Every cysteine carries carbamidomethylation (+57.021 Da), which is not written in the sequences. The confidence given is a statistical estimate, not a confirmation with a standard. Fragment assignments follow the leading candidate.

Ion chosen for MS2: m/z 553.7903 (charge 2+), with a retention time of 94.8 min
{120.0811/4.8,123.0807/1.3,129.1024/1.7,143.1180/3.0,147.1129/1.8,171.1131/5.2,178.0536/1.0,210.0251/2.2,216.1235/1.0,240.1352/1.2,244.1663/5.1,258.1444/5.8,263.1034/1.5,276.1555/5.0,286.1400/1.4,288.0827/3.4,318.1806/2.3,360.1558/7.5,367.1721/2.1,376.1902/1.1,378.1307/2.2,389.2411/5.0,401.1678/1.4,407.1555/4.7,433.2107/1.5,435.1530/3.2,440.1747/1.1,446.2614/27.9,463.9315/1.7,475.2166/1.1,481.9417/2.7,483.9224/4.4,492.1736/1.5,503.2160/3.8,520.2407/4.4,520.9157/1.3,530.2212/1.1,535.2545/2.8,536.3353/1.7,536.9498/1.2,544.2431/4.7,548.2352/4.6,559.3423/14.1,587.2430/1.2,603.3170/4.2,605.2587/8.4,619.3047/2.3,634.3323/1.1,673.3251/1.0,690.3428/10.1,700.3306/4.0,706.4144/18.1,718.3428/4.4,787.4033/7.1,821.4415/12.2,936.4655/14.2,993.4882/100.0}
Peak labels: 147.1129 [y1+], 276.1555 [y2+], 389.2411 [y3+], 446.2614 [y4+], 559.3423 [y5+], 706.4144 [y6+], 821.4415 [y7+], 936.4655 [y8+], 993.4882 [y9+], 171.1131 [b2+], 286.1400 [b3+], 401.1678 [b4+], 548.2352 [b5+], 718.3428 [b7+], 129.1024 [y1-H2O+], 530.2212 [b5-H2O+], 700.3306 [b7-H2O+], 143.1180 [a2+], 258.1444 [a3+], 520.2407 [a5+], 690.3428 [a7+], 263.1034 [int. DF], 288.0827 [int. GDD], 318.1806 [int. FLG], 376.1902 [int. DFL], 378.1307 [int. DDF], 433.2107 [int. DFLG], 435.1530 [int. GDDF], 120.0811 [immonium F]
Best candidate: IGDDFLGLEK
Chance of being right: 99%
Precursor error: +0.5 ppm
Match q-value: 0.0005
Source protein: SPX domain-containing protein (CHLRE_09g402775v5, A0A2K3DF66)
Protein positions: 118-127
Taxon: Chlamydomonas reinhardtii
Order not fixed by the main ion series: none

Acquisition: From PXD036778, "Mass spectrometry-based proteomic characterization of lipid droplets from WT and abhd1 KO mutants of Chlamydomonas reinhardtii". Derived from Chlamydomonas reinhardtii. Conditions of this sample: material: isolated lipid droplets; treatment: nitrogen starvation; genotype: abhd1-2 knockout. Protease used: trypsin. For these measurements the instrument was Q Exactive HF.